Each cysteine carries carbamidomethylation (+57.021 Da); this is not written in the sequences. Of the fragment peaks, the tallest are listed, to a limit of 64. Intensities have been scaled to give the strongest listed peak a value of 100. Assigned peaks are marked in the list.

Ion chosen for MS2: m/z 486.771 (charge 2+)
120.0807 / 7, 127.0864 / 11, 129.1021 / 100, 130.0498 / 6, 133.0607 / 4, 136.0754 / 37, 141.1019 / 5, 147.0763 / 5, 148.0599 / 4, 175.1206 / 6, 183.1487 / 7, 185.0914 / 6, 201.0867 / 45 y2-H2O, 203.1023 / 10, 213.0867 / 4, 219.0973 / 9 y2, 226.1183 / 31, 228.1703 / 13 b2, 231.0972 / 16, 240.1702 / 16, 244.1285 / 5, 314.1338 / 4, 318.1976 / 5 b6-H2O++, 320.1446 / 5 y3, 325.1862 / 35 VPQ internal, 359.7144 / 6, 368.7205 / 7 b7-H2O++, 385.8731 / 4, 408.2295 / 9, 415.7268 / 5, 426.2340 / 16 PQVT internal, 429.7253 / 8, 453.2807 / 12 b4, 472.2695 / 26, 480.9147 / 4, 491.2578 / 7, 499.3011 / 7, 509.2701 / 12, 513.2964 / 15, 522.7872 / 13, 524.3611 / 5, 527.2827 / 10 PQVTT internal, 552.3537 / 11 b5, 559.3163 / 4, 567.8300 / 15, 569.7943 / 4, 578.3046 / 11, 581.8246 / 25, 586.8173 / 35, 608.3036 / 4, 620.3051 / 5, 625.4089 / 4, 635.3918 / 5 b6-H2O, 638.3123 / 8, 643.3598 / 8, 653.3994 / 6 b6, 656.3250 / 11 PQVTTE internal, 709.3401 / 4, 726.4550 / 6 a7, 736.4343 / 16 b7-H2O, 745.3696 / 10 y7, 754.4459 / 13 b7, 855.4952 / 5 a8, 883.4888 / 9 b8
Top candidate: KVPQVTTEA (prob. 0.99)
Chemical formula: C42H73N11O15
Monoisotopic mass: 971.5288 Da
Share of listed intensity explained: 32%
Source protein: Cell cycle exit and neuronal differentiation protein 1 (CEND1, Q8N111)
Location: 16-24
Organism: Homo sapiens
Precursor neutral mass: 971.527 Da
Order not shown by the fragments: K1-V2, P3-Q4

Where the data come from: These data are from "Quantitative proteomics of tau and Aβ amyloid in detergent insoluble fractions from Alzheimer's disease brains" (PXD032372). The specimen is from Homo sapiens. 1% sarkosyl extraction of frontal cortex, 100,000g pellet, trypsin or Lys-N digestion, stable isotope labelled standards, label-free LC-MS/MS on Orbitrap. Experimental condition: material: frontal cortex; clinical group: Alzheimer's disease. The protein sample was treated with Lys-N for digestion. Which instrument and fragmentation? Orbitrap Eclipse and HCD.